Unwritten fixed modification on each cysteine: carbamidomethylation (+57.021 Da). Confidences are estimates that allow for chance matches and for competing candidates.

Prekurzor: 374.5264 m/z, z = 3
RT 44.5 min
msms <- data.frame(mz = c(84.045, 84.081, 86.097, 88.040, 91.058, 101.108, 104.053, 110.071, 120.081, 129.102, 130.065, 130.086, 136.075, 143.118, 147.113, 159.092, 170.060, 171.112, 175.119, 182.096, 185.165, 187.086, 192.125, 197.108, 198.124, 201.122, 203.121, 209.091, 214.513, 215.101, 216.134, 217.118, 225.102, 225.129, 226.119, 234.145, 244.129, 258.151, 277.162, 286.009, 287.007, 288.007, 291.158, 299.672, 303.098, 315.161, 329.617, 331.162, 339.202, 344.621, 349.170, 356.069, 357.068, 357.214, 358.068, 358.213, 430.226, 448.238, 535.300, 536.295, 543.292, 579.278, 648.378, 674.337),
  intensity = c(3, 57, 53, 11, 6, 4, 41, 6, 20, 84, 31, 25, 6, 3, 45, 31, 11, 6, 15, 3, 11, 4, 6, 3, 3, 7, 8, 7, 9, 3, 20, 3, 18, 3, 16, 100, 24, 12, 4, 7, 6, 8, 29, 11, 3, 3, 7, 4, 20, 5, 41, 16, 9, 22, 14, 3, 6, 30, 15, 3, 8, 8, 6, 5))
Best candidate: DKIWMVDSK, probability 0.99
Modifications: none
Theoretical neutral mass: 1120.5587 Da
Protein: Malic enzyme NAD-binding domain-containing protein (DPMN_050874, A0A9D4CIQ5)
Position in protein: 13-21
Organism: Dreissena polymorpha
Order taken from the database: D1-K2
Fragment assignments: 147.113 y1 | 234.145 y2 | 349.170 y3 | 448.238 y4 | 579.278 y5 | 244.129 b2 | 357.214 b3 | 543.292 b4 | 674.337 b5 | 129.102 y1-H2O | 130.086 y1-NH3 | 217.118 y2-NH3 | 331.162 y3-H2O | 430.226 y4-H2O | 226.119 b2-H2O | 339.202 b3-H2O | 88.040 a1 | 216.134 a2 | 215.101 int VD | 84.081 imm(K-NH3) | 86.097 imm(L/I) | 101.108 imm(K) | 104.053 imm(M) | 159.092 imm(W)

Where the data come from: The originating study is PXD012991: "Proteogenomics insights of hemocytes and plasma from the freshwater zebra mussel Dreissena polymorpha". The sample is from Dreissena polymorpha. Digestion was done with trypsin. Acquisition was done on Q Exactive.